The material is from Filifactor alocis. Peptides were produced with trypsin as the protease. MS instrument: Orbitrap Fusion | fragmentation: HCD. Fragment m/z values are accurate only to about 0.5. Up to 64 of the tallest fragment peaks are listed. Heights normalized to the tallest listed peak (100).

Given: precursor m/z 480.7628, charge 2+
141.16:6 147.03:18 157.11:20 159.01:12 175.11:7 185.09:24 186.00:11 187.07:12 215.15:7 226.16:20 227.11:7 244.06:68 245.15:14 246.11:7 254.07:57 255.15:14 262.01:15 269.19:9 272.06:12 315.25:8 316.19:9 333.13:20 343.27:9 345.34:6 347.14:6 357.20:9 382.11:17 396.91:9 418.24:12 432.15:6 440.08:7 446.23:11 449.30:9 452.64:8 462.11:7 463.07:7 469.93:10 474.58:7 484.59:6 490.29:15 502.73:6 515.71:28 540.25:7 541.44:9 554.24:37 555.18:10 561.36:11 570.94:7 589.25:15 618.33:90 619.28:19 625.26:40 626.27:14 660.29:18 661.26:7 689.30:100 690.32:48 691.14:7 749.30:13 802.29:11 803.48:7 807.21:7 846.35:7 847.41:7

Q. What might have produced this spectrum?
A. GTIAGGM[+15.9949]IPK, probability 99%

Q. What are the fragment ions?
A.
- 141.16: b2-H2O
- 147.03: y1
- 159.01: b2
- 226.16: y2-H2O
- 244.06: y2 or a3
- 254.07: b3-H2O
- 272.06: b3
- 315.25: a4
- 343.27: b4
- 345.34: y7^2+
- 357.20: y3
- 382.11: b5-H2O
- 561.36: y5
- 618.33: y6
- 619.28: y6 M+1
- 689.30: y7
- 690.32: y7 M+1
- 802.29: y8
- 803.48: y8 M+1

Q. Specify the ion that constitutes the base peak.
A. m/z 689.30 is assigned as y7, that is, the last 7 residues (AGGMIPK), charge 1+.

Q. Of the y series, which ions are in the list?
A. y1, y3, y5, y6, y7 and y8.